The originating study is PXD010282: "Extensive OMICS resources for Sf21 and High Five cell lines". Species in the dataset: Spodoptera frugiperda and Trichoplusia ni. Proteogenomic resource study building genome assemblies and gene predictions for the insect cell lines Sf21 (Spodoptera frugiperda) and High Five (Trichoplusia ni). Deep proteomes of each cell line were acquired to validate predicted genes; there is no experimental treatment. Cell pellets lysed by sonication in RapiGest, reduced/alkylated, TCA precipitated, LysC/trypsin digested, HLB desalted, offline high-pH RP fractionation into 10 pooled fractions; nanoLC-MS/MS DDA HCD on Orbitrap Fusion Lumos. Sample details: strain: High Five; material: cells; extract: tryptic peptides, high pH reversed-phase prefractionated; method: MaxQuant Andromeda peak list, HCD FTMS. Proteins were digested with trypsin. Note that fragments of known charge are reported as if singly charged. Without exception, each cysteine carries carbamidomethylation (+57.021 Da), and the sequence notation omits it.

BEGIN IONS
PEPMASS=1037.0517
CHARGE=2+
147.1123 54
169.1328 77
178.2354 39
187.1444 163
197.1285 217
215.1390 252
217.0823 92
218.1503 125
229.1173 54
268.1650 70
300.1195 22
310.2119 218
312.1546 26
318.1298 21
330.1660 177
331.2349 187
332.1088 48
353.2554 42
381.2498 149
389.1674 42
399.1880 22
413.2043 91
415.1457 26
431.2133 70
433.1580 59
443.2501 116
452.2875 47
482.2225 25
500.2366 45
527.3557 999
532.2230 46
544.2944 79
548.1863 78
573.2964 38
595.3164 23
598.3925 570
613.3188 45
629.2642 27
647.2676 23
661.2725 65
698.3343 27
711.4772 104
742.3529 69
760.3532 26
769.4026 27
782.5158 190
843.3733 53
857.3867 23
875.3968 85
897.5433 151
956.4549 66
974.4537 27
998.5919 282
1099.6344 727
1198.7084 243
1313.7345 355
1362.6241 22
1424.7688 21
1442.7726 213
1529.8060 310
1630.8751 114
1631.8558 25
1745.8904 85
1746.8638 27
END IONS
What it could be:
#1 LTLDTSEDVTTDAIAPVIAK	99%
PTMs: none
Formula: C90H153N21O34
Monoisotopic mass: 2072.0889 Da
Error: -0.0 ppm
Matched intensity: 88%
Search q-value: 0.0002
From protein: Insulin-degrading enzyme (LOC113505516, A0A7E5WU41)
Location: 523-542
Taxon: Trichoplusia ni
Ion assignments: 527.3557: y5, 1099.6344: y11, 598.3925: y6, 1313.7345: y13, 1529.8060: y15, 998.5919: y10, 215.1390: b2, 1198.7084: y12, 310.2119: b3-H2O, 197.1285: b2-H2O, 1442.7726: y14, 782.5158: y8, 331.2349: y3, 330.1660: int TLD, 187.1444: a2, 897.5433: y9, 381.2498: int IAPV, 218.1503: y2, 443.2501: b4, 1630.8751: y16, 711.4772: y7, 217.0823: int DT, 1745.8904: y17, 875.3968: b8, 544.2944: b5, 431.2133: int TLDT, 268.1650: int APV, 742.3529: b7-H2O, 956.4549: b9-H2O, 433.1580: int DTSE, 229.1173: int LD, 147.1123: y1, 332.1088: int SED, 613.3188: b6-H2O, 389.1674: int TTDA, 974.4537: b9, 312.1546: int TLD-H2O, 857.3867: b8-H2O, 300.1195: int TSE-H2O, 1362.6241: b13, 318.1298: int TSE, 1424.7688: y14-H2O